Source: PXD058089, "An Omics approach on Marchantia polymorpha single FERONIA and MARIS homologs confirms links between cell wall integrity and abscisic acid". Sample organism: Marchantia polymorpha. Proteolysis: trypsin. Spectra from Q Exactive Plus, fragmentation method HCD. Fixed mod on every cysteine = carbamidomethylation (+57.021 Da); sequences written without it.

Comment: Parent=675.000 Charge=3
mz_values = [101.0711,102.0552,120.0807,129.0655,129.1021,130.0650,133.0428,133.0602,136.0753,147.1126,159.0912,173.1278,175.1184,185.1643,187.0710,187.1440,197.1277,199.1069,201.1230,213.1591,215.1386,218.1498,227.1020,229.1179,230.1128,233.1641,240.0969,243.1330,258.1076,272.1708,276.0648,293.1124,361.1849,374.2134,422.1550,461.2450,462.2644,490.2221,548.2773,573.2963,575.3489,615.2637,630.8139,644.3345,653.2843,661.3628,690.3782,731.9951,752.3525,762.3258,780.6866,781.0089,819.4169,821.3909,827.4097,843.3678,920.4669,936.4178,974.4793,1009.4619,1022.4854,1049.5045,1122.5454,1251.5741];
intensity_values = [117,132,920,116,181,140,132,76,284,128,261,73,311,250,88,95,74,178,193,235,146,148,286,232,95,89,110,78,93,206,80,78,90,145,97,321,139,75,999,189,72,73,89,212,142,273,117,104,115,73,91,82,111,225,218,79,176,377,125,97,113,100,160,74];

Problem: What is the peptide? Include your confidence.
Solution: IVLEENEFLDCLSSAQR [high]

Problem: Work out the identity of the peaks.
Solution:
548.2773  y(5)
120.0807  Imm-F
936.4178  y(8)
461.2450  y(4)
175.1184  y(1)
661.3628  y(6)
185.1643  a(2)
213.1591  b(2)
229.1179  int(LD)
821.3909  y(7)
827.4097  b(7)
644.3345  y(6)-NH3
201.1230  int(LS)
215.1386  int(LE-CO)
374.2134  y(3)
102.0552  Imm-E
133.0428  Imm-C(cam)
974.4793  b(8)
101.0711  Imm-Q
1049.5045  y(9)
276.0648  int(DC)
243.1330  int(LE)
173.1278  int(LS-CO)